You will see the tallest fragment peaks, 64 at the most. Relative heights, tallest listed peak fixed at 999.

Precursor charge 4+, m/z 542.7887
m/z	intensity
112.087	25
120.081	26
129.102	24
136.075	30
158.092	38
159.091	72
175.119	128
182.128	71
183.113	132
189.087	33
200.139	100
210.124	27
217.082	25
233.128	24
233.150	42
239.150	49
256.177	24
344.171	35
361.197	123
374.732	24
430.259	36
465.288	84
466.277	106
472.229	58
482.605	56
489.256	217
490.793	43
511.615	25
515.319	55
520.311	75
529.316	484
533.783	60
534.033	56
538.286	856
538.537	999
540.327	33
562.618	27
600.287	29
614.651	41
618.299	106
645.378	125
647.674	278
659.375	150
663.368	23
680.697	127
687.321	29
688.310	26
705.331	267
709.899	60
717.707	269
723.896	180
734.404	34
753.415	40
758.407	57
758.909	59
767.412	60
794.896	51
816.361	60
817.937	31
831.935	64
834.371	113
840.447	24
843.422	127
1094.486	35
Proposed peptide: QVVRPPLRQPYESEQWR (prob. 99%)
Chemical formula: C97H150N30O27
Theoretical neutral mass: 2167.1287 Da
Precursor mass error: -1.4 ppm
Backbone bonds with an ion: 12 of 16
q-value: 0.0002
Neutral mass: 2167.126 Da
Residues whose order the peaks leave open: P6-Q9, P10-Y11
Marked peaks: imm. R-NH3 112.09, imm. Y 136.08, y1-NH3 158.09, imm. W 159.09, y1 175.12, ES-CO internal 189.09, a2 200.14, b2-H2O 210.12, ES internal 217.08, b4-H2O 2+ 233.15, VR internal 256.18, y2-NH3 344.17, y2 361.20, b4-H2O 465.29, b4-NH3 466.28, y3-NH3 472.23, y3 489.26, b9-NH3 2+ 529.32, prec-H2O 4+ 538.29, prec-NH3 4+ 538.54, y13 3+ 562.62, y4-H2O 600.29, y14 3+ 614.65, y4 618.30, y15 3+ 647.67, b11-NH3 2+ 659.38, y16 3+ 680.70, y5-H2O 687.32, y5-NH3 688.31, y5 705.33, b12-NH3 2+ 723.90, b13-NH3 2+ 767.41, y12 2+ 794.90, y6-H2O 816.36, b14-NH3 2+ 831.94, y6 834.37, b14 2+ 840.45, y13 2+ 843.42, y8 1094.49

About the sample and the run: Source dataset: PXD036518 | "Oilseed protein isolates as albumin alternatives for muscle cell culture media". The sample: organism: Brassica napus; material: rapeseed protein isolate; extract: alkaline extraction, acid precipitation, soluble at pH 7.2, ultrafiltration 3 kDa. Protein cleavage by trypsin. Run on Orbitrap Exploris 480, fragmented with HCD.